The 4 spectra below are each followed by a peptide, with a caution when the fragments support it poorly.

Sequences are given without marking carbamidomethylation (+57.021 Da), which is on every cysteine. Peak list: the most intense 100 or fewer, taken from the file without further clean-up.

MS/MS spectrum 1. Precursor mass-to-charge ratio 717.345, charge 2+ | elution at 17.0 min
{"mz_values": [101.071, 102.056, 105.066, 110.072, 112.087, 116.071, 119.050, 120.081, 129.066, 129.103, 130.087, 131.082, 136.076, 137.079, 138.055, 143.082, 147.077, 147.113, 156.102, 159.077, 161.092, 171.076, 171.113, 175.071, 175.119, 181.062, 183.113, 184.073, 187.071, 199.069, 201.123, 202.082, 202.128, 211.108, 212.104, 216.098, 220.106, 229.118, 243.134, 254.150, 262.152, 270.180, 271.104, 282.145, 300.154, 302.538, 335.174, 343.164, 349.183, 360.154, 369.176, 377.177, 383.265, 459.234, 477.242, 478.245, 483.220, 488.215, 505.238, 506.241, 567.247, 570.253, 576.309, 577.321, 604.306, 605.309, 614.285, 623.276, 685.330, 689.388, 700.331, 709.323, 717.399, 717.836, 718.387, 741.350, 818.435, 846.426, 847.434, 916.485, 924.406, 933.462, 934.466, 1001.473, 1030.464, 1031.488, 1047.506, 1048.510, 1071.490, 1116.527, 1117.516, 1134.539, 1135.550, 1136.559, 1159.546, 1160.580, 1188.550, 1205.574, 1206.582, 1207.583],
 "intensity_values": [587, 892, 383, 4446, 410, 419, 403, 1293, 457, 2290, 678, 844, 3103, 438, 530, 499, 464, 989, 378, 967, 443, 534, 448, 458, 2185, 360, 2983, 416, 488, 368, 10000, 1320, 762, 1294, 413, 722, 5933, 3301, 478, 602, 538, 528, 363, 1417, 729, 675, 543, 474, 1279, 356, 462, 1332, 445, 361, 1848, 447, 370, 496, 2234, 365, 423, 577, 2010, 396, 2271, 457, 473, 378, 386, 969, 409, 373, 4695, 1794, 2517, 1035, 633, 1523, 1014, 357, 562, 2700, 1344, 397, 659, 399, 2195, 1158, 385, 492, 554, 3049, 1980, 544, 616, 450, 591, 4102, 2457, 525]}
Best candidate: EVASNSELVQS[+27.9949]SR
Confidence: low
Could also be: EVASNS[+27.9949]ELVQSSR (very low)
Same sequence; the site is what is uncertain.
Assigned peaks, assuming the first: 201.123 [a2] | 1205.574 [y11] | 229.118 [b2] | 1134.539 [y10] | 933.462 [y8] | 1206.582 [y11 isotope] | 604.306 [y5] | 505.238 [y4] | 1047.506 [y9] | 175.119 [y1] | 1135.550 [y10 isotope] | 846.426 [y7] | 282.145 [b3-H2O] | 934.466 [y8 isotope] | 377.177 [y3] | 202.082 [SN internal] | 211.108 [b2-H2O] | 1048.510 [y9 isotope] | 847.434 [y7 isotope] | 159.077 [AS internal] | 102.056 [a1] | 131.082 [AS-CO internal] | 202.128 [a2 isotope] | 300.154 [b3] | 1030.464 [y9-NH3] | 1188.550 [y11-NH3] | 101.071 [Imm-Q] | 570.253 [b6-H2O] | 1117.516 [y10-NH3] | 1136.559 [y10 2nd isotope] | 262.152 [y2] | 1207.583 [y11 2nd isotope] | 488.215 [y4-NH3] | 1116.527 [y10-H2O] | 243.134 [EL internal] | 343.164 [VQS[+27.9949] internal] | 369.176 [b4-H2O] | 605.309 [y5 isotope] | 171.113 [VA internal] | 184.073 [SN-H2O internal] | 112.087 [Imm-R-NH3] | 483.220 [b5-H2O] | 506.241 [y4 isotope] | 360.154 [y3-NH3]

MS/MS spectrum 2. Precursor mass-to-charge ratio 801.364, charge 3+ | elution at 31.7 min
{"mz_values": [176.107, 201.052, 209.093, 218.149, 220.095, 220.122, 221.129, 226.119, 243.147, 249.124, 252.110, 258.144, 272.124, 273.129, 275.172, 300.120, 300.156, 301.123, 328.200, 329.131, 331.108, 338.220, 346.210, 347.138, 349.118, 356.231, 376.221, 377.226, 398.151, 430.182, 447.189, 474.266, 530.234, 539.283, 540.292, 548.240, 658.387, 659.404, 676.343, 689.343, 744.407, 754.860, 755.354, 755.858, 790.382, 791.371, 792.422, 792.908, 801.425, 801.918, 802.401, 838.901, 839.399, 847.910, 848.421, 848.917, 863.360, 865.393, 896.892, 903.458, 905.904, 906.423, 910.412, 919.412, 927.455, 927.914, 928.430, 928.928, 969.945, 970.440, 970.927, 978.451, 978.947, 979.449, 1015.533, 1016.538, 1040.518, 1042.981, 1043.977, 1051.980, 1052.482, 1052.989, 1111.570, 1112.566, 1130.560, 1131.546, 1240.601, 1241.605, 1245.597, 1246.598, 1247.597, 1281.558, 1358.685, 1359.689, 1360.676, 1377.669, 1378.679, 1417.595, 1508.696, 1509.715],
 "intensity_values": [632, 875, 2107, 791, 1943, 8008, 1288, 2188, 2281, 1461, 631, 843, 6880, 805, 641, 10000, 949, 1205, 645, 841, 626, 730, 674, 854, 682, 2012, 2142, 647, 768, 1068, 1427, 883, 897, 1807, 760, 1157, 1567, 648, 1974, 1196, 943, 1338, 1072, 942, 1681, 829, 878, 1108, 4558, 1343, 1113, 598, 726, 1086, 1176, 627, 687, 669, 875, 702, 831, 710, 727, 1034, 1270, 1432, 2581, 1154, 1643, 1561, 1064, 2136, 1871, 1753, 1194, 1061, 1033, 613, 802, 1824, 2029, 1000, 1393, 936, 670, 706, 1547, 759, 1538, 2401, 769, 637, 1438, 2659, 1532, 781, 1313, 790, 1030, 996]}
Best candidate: [+27.9949]-GDVFTCSVMHEALHNHYTQK
Confidence: fairly high
Bonds covered: 16 of 19
Order not fixed by the main ion series: G1-D2, S7-V8, Q19-K20
Assigned peaks: 300.120 [b3] | 272.124 [a3] | 376.221 [y3] | 978.451 [y16 2+] | 1052.482 [y17 2+ isotope] | 676.343 [y5] | 978.947 [y16 2+ isotope] | 1051.980 [y17 2+] | 539.283 [y4] | 979.449 [y16 2+ 2nd isotope] | 790.382 [y6] | 969.945 [y16-NH3 2+] | 970.440 [y16-NH3 2+ isotope] | 1240.601 [y10] | 249.124 [FT internal] | 927.914 [y15 2+] | 447.189 [b4] | 1111.570 [y9] | 754.860 [y12 2+] | 221.129 [FT-CO internal] | 927.455 [y7] | 301.123 [b3 isotope] | 689.343 [y11 2+] | 548.240 [b5] | 847.910 [y14 2+] | 755.354 [y12 2+ isotope] | 919.412 [y15-NH3 2+] | 1040.518 [y8] | 1508.696 [y12] | 1052.989 [y17 2+ 2nd isotope] | 755.858 [y12 2+ 2nd isotope] | 1112.566 [y9 isotope] | 530.234 [b5-H2O] | 201.052 [b2] | 347.138 [CSV internal] | 258.144 [y2-NH3] | 329.131 [CSV-H2O internal] | 273.129 [a3 isotope] | 1377.669 [y11] | 398.151 [MHE internal] | 1241.605 [y10 isotope] | 910.412 [y7-NH3] | 839.399 [y14-NH3 2+] | 349.118 [TCS internal] | 377.226 [y3 isotope] | 275.172 [y2] | 252.110 [HN internal] | 331.108 [TCS-H2O internal] | 1042.981 [y17-H2O 2+] | 838.901 [y14-H2O 2+]

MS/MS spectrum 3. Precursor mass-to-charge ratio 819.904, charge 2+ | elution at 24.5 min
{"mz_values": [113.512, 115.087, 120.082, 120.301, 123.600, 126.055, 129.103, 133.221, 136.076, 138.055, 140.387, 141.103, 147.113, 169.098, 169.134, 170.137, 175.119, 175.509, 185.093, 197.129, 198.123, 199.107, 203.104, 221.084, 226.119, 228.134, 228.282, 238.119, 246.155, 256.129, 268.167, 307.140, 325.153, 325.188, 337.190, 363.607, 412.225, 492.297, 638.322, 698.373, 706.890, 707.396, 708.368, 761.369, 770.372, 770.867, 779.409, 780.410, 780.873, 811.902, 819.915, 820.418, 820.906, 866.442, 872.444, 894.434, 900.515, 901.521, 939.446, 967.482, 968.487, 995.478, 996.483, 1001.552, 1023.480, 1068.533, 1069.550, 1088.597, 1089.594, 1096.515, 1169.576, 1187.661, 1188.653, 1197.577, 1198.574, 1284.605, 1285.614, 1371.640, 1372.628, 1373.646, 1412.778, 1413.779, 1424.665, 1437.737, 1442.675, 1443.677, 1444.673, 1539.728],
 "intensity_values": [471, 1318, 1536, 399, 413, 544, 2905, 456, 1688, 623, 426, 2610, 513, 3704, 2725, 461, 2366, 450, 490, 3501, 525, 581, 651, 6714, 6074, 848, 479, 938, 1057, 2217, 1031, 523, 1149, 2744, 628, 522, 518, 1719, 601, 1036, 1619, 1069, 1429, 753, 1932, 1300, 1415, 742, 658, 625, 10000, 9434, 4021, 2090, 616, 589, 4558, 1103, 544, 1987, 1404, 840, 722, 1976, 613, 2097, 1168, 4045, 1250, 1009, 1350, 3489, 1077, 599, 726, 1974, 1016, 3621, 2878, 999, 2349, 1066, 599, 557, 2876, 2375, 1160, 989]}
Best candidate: VPASS[+27.9949]TTTSASEGIFR
Confidence: low
Could also be: VPASST[+27.9949]TTSASEGIFR (very low); VPASSTTT[+27.9949]SASEGIFR (very low); VPASSTT[+27.9949]TSASEGIFR (very low)
Same sequence; the site is what is uncertain.
Assigned peaks, assuming the first: 1371.640 [y13] | 197.129 [b2] | 1442.675 [y14] | 169.134 [a2] | 1443.677 [y14 isotope] | 175.119 [y1] | 256.129 [PAS internal] | 1068.533 [y10] | 866.442 [y8] | 967.482 [y9] | 1284.605 [y12] | 770.372 [y15 2+] | 492.297 [y4] | 120.082 [Imm-F] | 708.368 [y6] | 779.409 [y7] | 968.487 [y9 isotope] | 1169.576 [y11] | 770.867 [y15 2+ isotope] | 1444.673 [y14 2nd isotope] | 268.167 [b3] | 1285.614 [y12 isotope] | 1539.728 [y15] | 238.119 [PAS-H2O internal] | 761.369 [y15-H2O 2+] | 780.410 [y7 isotope] | 337.190 [b4-H2O] | 1424.665 [y14-H2O] | 170.137 [a2 isotope]

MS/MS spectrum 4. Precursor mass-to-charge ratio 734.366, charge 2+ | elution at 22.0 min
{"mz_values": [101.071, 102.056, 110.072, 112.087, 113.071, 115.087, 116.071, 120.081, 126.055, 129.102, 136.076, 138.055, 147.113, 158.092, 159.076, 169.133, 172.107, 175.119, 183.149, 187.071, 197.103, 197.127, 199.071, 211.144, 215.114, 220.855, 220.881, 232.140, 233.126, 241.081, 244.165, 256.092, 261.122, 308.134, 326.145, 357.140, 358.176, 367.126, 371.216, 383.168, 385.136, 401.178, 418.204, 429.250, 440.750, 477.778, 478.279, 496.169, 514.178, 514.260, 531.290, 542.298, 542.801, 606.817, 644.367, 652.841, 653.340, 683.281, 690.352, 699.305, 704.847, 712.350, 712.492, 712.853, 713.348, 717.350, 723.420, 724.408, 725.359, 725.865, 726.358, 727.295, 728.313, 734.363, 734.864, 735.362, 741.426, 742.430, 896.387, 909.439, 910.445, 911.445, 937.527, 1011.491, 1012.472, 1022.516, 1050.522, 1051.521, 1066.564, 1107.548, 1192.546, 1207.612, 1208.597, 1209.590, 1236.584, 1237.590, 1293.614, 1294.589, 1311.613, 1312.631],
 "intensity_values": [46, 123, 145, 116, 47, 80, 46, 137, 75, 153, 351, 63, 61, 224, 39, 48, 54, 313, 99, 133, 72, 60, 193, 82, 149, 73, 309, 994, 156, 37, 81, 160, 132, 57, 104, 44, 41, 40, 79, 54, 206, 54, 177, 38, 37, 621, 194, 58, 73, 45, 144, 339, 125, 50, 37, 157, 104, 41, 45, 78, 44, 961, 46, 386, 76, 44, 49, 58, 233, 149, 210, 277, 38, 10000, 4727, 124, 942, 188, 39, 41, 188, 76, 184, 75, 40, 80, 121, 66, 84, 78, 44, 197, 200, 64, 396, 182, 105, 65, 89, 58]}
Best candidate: TN[-17.0265]GEEGRPLLGEGR
Confidence: medium
Assigned peaks: 734.363 [p 2+] | 734.864 [p 2+ isotope] | 232.140 [y2] | 741.426 [y7] | 477.778 [y9 2+] | 1236.584 [b12] | 542.298 [y10 2+] | 175.119 [y1] | 727.295 [b7] | 725.359 [p-H2O 2+] | 158.092 [y1-NH3] | 385.136 [b4] | 1208.597 [a12] | 478.279 [y9 2+ isotope] | 199.071 [b2] | 742.430 [y7 isotope] | 937.527 [y9-NH3] | 1237.590 [b12 isotope] | 418.204 [y4] | 256.092 [b3] | 725.865 [p-H2O 2+ isotope] | 215.114 [y2-NH3] | 531.290 [y5] | 187.071 [GE internal] | 542.801 [y10 2+ isotope] | 735.362 [p 2+ 2nd isotope] | 102.056 [Imm-E] | 1050.522 [b10] | 112.087 [Imm-R-NH3] | 1293.614 [b13] | 183.149 [PL-CO internal] | 1066.564 [y10-NH3] | 211.144 [PL internal] | 371.216 [y7 2+] | 699.305 [a7] | 1107.548 [b11] | 514.178 [b5] | 1051.521 [b10 isotope] | 1209.590 [a12 isotope] | 496.169 [b5-H2O] | 401.178 [y4-NH3] | 606.817 [y11 2+] | 723.420 [y7-H2O] | 514.260 [y5-NH3] | 357.140 [a4] | 367.126 [b4-H2O] | 159.076 [GE-CO internal] | 440.750 [y8-NH3 2+] | 644.367 [y6]

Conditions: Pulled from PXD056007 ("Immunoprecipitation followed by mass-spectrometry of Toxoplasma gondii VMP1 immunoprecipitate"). The sample originates from Toxoplasma gondii RH. Experimental condition: strain: RH TIR1; material: tachyzoites grown in human foreskin fibroblasts; genotype: parental (RHTIR1); treatment: no auxin (IAA); time: 48 h post-infection; extract: anti-HA immunoprecipitate. Digestion of the proteins employed trypsin. MS2 spectra: HCD, acquired on Q Exactive HF.